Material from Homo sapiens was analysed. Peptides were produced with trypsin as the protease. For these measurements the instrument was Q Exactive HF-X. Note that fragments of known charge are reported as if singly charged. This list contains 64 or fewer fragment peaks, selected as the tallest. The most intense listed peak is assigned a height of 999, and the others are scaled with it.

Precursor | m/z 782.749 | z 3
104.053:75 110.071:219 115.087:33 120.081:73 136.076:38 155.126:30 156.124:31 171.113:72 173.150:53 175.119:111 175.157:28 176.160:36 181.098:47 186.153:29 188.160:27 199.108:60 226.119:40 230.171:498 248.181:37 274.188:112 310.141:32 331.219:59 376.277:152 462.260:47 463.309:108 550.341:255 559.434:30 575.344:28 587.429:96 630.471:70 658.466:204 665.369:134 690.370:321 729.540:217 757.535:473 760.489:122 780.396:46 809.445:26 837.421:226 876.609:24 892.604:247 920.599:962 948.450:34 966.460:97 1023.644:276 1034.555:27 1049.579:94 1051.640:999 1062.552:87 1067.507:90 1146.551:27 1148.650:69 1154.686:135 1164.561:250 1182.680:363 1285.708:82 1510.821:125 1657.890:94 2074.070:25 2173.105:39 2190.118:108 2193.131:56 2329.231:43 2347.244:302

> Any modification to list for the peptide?
Yes (a TMT 6/10/11-plex tag on the N-terminus, a TMT 6/10/11-plex tag on K1 and a TMT 6/10/11-plex tag on K15).

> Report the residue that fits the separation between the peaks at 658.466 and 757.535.
The distance between the peaks is 99.069, which fits the residue mass of valine (V), 99.068.

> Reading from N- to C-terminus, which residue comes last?
That is lysine (K).

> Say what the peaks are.
y1 376.277
y2 463.309
y3 550.341
y4 665.369
y5 780.396
y6 837.421
y7 966.460
y8 1067.507
y9 1164.561
b1 587.429
b2 658.466
b3 757.535
b4 920.599
b5 1051.640
b6 1182.680
y7-H2O 948.450
y9-H2O 1146.551
a1 559.434
a2 630.471
a3 729.540
a4 892.604
a5 1023.644
a6 1154.686
AV internal 171.113
PT-H2O internal 181.098
PT internal 199.108
M immonium 104.053
Y immonium 136.076
whole tag 230.171

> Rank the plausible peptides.
1) (tmt)-K(tmt)AVYMMPTEGDDSSK(tmt)	high

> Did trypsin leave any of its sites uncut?
1 skipped, after K1.

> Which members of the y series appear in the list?
y1, y2, y3, y4, y5, y6, y7, y8 and y9.

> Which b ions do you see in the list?
b1, b2, b3, b4, b5 and b6.